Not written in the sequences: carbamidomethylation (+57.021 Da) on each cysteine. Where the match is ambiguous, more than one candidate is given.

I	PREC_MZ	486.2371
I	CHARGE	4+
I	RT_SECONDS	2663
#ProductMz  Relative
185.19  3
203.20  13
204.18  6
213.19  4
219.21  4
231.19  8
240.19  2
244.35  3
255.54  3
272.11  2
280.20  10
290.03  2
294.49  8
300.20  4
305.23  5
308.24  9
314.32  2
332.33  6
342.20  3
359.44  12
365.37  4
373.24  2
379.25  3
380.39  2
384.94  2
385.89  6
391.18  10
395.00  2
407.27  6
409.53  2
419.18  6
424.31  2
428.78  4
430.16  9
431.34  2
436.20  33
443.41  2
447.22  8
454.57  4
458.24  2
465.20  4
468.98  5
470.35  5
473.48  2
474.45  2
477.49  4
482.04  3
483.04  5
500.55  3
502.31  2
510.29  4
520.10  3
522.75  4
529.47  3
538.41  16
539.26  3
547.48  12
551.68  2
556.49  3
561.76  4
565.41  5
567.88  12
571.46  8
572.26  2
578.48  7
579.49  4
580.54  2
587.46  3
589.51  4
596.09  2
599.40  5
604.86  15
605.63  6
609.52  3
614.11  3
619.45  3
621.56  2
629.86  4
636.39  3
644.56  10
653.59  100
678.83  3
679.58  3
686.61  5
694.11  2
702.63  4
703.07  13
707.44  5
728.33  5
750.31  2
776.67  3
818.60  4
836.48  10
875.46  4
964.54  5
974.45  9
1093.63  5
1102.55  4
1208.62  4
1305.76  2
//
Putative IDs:
1. TECFVPDEKEEFVKGK, 0.99
Mods: only the fixed ones | Elemental formula: C86H132N20O29S | Monoisotopic mass: 1940.9190 Da | Precursor error: +0.2 ppm | Backbone bonds with an ion: 11 of 15 | From protein: Myosin-6 (LOC110087834, A0ABM5EJ37) | Residues: 35-50 | Protein's organism: Pogona vitticeps | Measured neutral mass: 1940.919 Da
Assigned peaks:
* 203.20 = a2
* 213.19 = b2-18
* 231.19 = b2
* 314.32 = y3-18
* 332.33 = y3
* 373.24 = b3-18
* 391.18 = b3
* 430.16 = y11-18^3
* 436.20 = y11^3
* 538.41 = b4 or y9-18^2
* 547.48 = y9^2
* 578.48 = y5
* 579.49 = y5 isotope
* 604.86 = y10^2
* 644.56 = y11-18^2
* 653.59 = y11^2
* 703.07 = y12^2
* 707.44 = y6
* 836.48 = y7
* 964.54 = y8
* 1093.63 = y9
* 1208.62 = y10
* 1305.76 = y11

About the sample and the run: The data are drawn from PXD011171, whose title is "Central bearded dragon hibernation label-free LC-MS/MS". This sample is of Pogona vitticeps origin. The digesting enzyme was trypsin. The instrument was Orbitrap Fusion Lumos. MS2 resolution: low (0.5 m/z tolerance).